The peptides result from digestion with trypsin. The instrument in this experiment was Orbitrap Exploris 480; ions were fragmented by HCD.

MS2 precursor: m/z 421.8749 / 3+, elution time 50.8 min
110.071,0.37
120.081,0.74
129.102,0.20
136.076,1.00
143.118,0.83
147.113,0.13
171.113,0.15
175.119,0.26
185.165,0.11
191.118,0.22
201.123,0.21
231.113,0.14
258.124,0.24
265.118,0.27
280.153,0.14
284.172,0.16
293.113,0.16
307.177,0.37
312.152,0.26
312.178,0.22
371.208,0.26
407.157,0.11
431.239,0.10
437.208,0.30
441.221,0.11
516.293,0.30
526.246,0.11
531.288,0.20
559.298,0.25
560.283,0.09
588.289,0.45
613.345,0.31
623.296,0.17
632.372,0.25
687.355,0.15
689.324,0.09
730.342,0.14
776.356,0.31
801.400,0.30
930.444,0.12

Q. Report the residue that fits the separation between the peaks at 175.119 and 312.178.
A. The interval measures 137.059 and matches histidine (H), residue mass 137.059.

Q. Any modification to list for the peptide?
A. No, none.

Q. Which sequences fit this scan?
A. AVYENVFEHR
Posterior probability: 0.99

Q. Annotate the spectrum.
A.
y1 +R 175.119
y2 +H 312.178
y3 +E 441.221
y4 +F 588.289
y5 +V 687.355
y6 +N 801.400
y7 +E 930.444
b2 +AV 171.113
a2 143.118
int. YE-CO 265.118
int. YE 293.113
int. YEN 407.157
immonium H 110.071
immonium F 120.081
immonium Y 136.076